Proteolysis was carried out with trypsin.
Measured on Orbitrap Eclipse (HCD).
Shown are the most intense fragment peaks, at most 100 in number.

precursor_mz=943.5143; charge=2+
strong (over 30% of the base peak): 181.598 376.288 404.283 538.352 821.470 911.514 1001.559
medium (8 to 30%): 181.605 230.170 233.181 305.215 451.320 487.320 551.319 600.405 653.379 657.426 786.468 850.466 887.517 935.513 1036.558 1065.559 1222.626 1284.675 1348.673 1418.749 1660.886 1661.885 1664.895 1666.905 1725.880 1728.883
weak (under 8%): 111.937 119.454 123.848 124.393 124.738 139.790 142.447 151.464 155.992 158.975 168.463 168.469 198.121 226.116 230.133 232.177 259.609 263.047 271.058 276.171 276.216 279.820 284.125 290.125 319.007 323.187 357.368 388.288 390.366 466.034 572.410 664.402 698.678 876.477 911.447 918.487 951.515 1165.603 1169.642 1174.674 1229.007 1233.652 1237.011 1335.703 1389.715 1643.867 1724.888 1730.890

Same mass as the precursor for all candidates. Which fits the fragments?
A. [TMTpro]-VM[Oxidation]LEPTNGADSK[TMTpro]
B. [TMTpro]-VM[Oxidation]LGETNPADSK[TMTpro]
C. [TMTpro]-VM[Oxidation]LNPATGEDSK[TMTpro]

[TMTpro]-VM[Oxidation]LGETNPADSK[TMTpro], candidate B. Tally of matched b and y ions: 10 for A, 17 for B and 10 for C.

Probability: 99%
Identified fragments: internal-PAD at 284.125; whole tag at 305.215; a(1) at 376.288; b(1) at 404.283; y(1) at 451.320; b(2)-CH4SO at 487.320; y(2) at 538.352; b(2) at 551.319; b(3)-CH4SO at 600.405; y(3) at 653.379; b(4)-CH4SO at 657.426; b(3) at 664.402; b(5)-CH4SO at 786.468; y(5) at 821.470; b(5) at 850.466; b(6)-CH4SO at 887.517; precursor-CH4SO(2+) at 911.514; y(6)-NH3 at 918.487; y(6) at 935.513; b(6) at 951.515; b(7)-CH4SO at 1001.559; y(7) at 1036.558; b(7) at 1065.559; y(8) at 1165.603; b(9)-CH4SO at 1169.642; y(9) at 1222.626; b(9) at 1233.652; b(10)-CH4SO at 1284.675; y(10) at 1335.703; b(10) at 1348.673; y(11)-CH4SO at 1418.749